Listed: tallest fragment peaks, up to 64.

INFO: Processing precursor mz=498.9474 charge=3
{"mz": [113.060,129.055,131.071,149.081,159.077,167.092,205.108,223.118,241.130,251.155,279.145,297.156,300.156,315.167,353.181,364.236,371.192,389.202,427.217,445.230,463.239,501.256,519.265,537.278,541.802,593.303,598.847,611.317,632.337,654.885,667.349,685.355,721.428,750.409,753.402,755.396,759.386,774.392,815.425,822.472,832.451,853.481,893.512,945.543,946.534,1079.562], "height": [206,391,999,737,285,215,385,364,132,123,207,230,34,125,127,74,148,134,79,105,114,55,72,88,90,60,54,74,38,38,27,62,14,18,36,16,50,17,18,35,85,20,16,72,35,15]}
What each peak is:
ion	m/z
y5	632.337
y7	832.451
y8	945.543
y9++	541.802
y11++	654.885
b3	300.156
b7	750.409
y7-NH3	815.425
a2	159.077
Putative peptide: DAILHLSLENKNK - 90%
Modified residues: none | Mass error: +0.1 ppm | Backbone bonds with an ion: 7 of 12 | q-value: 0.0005 | Protein: Phosphoethanolamine N-methyltransferase (PMT, Q8IDQ9) | Residues whose order the peaks leave open: D1-A2, E9-K13

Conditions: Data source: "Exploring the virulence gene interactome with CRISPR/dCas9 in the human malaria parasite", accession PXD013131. The origin of the sample is Plasmodium falciparum 3D7. The digesting enzyme was trypsin. Acquisition details: instrument Q Exactive HF-X, fragmentation HCD.